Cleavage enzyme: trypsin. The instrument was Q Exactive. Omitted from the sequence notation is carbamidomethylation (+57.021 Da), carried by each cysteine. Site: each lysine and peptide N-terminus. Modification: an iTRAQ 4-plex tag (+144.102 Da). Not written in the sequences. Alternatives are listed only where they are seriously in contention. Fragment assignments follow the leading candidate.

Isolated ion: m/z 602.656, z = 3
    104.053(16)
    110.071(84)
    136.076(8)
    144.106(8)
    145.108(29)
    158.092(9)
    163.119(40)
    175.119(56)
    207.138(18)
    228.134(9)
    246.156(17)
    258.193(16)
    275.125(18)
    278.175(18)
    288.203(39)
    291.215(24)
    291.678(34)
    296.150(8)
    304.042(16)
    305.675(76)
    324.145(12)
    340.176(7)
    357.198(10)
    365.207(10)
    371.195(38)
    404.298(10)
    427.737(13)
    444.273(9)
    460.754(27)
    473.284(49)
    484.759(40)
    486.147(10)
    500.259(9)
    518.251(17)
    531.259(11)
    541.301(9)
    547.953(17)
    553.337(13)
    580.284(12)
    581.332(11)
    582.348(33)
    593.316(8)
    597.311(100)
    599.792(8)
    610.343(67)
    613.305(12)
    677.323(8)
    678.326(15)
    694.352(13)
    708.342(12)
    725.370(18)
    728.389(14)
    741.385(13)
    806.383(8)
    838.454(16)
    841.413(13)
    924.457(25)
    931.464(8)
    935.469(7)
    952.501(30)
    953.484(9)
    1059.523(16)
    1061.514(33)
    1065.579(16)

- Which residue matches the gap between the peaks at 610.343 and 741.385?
  A difference of 131.042 is observed; it matches methionine (M), residue mass 131.040.

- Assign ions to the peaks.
  175.119 [y1 +R], 500.259 [y4 +SHT], 597.311 [y5 +P], 725.370 [y6 +Q], 838.454 [y7 +L], 952.501 [y8 +N], 1065.579 [y9 +I], 258.193 [b1 +L], 473.284 [b3 +TN], 610.343 [b4 +H], 305.675 [b4++], 741.385 [b5 +M], 371.195 [b5++], 427.737 [b6++ +I], 484.759 [b7++ +N], 541.301 [b8++ +L], 158.092 [y1-NH3], 580.284 [y5-NH3], 708.342 [y6-NH3], 935.469 [y8-NH3], 593.316 [b4-NH3], 582.348 [a4], 228.134 [internal IN], 104.053 [immonium M], 110.071 [immonium H], 145.108 [intact tag]

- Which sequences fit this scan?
  LTNHMINLQPSHTR
Confidence: 0.99

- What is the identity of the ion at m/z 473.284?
  Peak m/z 473.284 -> b3: the first 3 residues (LTN), charge 1+.

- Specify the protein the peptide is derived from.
  NADH-ubiquinone oxidoreductase chain 4 (Mtnd4, P03911), residues 419 to 432 (not unique: other genes encoding it, 1).

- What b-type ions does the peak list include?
  b1, b3, b4, b5, b6, b7 and b8.